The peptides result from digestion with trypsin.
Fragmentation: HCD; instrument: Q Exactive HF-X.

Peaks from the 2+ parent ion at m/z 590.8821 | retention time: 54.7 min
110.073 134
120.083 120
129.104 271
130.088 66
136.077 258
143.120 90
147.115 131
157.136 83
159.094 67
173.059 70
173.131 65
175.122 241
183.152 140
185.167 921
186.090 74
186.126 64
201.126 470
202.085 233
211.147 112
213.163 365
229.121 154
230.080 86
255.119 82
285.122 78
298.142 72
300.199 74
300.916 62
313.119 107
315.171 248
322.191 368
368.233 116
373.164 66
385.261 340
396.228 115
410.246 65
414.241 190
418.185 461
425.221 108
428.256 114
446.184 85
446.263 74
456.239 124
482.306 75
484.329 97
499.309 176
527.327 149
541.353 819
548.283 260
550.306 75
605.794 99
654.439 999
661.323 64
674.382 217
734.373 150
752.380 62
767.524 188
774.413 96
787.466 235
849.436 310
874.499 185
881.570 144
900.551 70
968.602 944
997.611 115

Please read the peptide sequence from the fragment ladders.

The uncharged mass of the precursor at m/z 590.8821 (2+) is 1179.750 Da.

Reading the y ions from the C-terminus, with water plus a proton (19.018) as the start:
y1 175.122: +156.104 = R
y3 385.261: +210.139 = a mass that would fit L/I + P
y4 484.329: +99.068 = V
y5 541.353: +57.024 = G
y6 654.439: +113.086 = L/I
y7 767.524: +113.085 = L/I
y8 881.570: +114.046 = N
y9 968.602: +87.032 = S
Final y -> MH+: 212.15 = a mass that would fit L/I + V

b series from the N-terminal end, starting value H+ (1.007):
b2 213.163: +212.156 = a mass that would fit L/I + V
b3 300.199: +87.036 = S
b4 414.241: +114.042 = N
b5 527.327: +113.086 = L/I

Together the steps give [212.156 Da]SNLLGV[210.139 Da]R, with each open stretch written as its mass. L stands for leucine or isoleucine, which have the same mass.

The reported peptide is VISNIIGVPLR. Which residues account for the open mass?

212.156 = VI (calculated 212.152)
210.139 = PL (calculated 210.137)
Peptide mass: 1179.734 Da (calculated).

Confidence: 99%
Matched peaks: {"654.439": "y6", "968.602": "y9", "185.167": "a2", "541.353": "y5", "201.126": "internal-IS", "213.163": "b2", "385.261": "y3", "315.171": "internal-ISN", "175.122": "y1", "202.085": "internal-SN", "414.241": "b4", "767.524": "y7", "527.327": "b5", "881.570": "y8", "183.152": "internal-PL-28", "368.233": "y3-17", "396.228": "b4-18", "428.256": "internal-ISNI", "211.147": "internal-PL", "484.329": "y4", "300.199": "b3", "173.131": "internal-IS-28"}